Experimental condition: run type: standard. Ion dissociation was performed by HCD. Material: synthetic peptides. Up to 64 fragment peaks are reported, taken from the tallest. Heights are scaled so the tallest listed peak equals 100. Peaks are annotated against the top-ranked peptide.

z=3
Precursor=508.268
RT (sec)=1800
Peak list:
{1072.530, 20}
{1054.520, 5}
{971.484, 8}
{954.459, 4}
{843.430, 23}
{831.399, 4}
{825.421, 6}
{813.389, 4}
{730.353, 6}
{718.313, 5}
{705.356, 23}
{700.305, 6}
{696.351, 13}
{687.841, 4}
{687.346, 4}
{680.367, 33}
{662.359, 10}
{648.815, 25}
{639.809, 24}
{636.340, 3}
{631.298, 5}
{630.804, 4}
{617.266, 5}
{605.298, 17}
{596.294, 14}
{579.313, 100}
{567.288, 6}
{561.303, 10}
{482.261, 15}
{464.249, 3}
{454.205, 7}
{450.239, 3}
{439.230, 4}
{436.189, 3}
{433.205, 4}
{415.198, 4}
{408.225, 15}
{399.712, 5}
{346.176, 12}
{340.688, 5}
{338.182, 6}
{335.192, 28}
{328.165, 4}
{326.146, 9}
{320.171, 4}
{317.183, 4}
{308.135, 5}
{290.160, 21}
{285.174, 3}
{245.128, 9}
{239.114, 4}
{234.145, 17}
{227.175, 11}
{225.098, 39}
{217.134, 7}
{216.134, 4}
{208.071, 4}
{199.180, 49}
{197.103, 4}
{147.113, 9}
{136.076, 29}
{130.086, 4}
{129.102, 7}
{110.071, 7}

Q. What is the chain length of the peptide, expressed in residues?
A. 13 amino acid residues.

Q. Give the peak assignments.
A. 147.11 -> y1; 234.15 -> y2; 335.19 -> y3; 482.26 -> y4; 579.31 -> y5; 290.16 -> y5++; 971.48 -> y8; 1072.53 -> y9; 605.30 -> y10++; 648.82 -> y11++; 705.36 -> y12++; 227.18 -> b2; 680.37 -> b6; 340.69 -> b6++; 843.43 -> b7; 129.10 -> y1-H2O; 130.09 -> y1-NH3; 216.13 -> y2-H2O; 317.18 -> y3-H2O; 464.25 -> y4-H2O; 561.30 -> y5-H2O; 954.46 -> y8-NH3; 1054.52 -> y9-H2O; 596.29 -> y10-H2O++; 639.81 -> y11-H2O++; 696.35 -> y12-H2O++; 217.13 -> b4-H2O++; 662.36 -> b6-H2O; 825.42 -> b7-H2O; 199.18 -> a2; 197.10 -> int. SH-CO; 225.10 -> int. SH; 239.11 -> int. HT; 245.13 -> int. PF; 308.14 -> int. SHT-H2O; 320.17 -> int. LSH-H2O; 326.15 -> int. SHT; 328.17 -> int. TPF-H2O; 338.18 -> int. LSH; 346.18 -> int. TPF; 433.21 -> int. PFTS; 439.23 -> int. LSHT; 454.21 -> int. SHTQ; 110.07 -> immonium H; 136.08 -> immonium Y

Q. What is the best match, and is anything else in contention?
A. LLSHTQYTPFTSK
Confidence in the match: 99%
Other possibilities: none in contention

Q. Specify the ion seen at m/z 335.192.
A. What appears at m/z 335.192 is y3, namely the last 3 residues (TSK), charge 1+.